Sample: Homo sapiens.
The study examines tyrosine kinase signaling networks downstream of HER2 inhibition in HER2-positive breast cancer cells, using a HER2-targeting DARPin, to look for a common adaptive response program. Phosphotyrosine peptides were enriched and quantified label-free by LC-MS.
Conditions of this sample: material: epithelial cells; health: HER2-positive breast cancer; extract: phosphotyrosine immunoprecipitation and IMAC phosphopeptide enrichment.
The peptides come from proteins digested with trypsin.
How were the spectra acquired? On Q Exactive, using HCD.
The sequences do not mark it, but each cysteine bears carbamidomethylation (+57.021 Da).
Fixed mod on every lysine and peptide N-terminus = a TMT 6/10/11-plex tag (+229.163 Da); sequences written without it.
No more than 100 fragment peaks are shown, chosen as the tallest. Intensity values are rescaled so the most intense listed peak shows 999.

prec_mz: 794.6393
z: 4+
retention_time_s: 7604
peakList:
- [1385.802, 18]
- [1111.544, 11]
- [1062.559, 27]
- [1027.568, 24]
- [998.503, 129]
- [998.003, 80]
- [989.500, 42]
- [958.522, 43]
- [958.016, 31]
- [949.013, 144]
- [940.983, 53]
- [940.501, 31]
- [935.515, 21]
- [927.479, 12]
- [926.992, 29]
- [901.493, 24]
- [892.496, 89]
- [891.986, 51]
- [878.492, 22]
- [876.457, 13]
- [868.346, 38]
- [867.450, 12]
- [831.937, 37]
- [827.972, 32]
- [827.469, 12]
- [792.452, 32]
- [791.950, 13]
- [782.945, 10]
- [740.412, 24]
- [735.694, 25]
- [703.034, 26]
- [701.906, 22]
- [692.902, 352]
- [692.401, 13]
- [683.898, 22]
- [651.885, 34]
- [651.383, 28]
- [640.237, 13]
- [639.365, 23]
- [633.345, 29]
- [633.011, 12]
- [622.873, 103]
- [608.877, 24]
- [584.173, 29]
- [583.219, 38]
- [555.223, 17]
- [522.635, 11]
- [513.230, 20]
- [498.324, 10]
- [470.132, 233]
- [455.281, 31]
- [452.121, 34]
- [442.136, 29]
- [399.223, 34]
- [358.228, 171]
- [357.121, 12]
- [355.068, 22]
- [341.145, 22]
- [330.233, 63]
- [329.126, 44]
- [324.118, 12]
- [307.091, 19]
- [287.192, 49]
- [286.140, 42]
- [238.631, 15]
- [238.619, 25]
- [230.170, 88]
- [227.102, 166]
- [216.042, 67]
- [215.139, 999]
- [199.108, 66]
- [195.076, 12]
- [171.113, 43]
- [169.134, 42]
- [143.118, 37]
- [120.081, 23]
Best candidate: GAPPSTFKGT(ph)PTAENPEY(ph)LGLDVPV (high, 95%)
Theoretical neutral mass: 3174.5333 Da
Precursor mass error: -1.6 ppm
Matched intensity: 81%
Bonds covered: 11 of 24
Protein match: Receptor tyrosine-protein kinase erbB-2 (ERBB2, P04626)
Position in protein: 1231-1255
Organism: Homo sapiens
Precursor neutral mass: 3174.528 Da
Explained peaks:
| m/z | ion |
|---|---|
| 215.139 | y2 |
| 692.902 | b10-H3PO4^2 |
| 470.132 | int PEY(ph) |
| 358.228 | b2 |
| 227.102 | int PE |
| 949.013 | b15-H3PO4^2 |
| 998.503 | b15^2 isotope |
| 622.873 | b8^2 |
| 892.496 | b14-H3PO4^2 isotope |
| 230.170 | whole tag |
| 998.003 | b15^2 |
| 216.042 | immonium Y(ph) |
| 199.108 | int PT |
| 330.233 | a2 |
| 940.983 | b14^2 |
| 891.986 | b14-H3PO4^2 |
| 287.192 | b1 |
| 329.126 | int Y(ph)L-CO |
| 171.113 | int LG |
| 286.140 | int PST |
| 583.219 | int PEY(ph)L |
| 143.118 | int LG-CO |
| 831.937 | b12-H2O^2 |
| 651.885 | b9^2 isotope |
| 452.121 | int PEY(ph)-H2O |
| 399.223 | int LGLD |
| 455.281 | b3 |
| 584.173 | int NPEY(ph) |
| 651.383 | b9^2 |
| 740.412 | b6 |
| 639.365 | b5 |
| 120.081 | immonium F |
| 341.145 | int ENP |
| 513.230 | int PTAEN |
| 640.237 | int PEY(ph)LG |
| 876.457 | b13^2 |
| 791.950 | b12-H3PO4^2 |
| 827.469 | b13-H3PO4^2 |
| 357.121 | int Y(ph)L |
| 867.450 | b13-H2O^2 |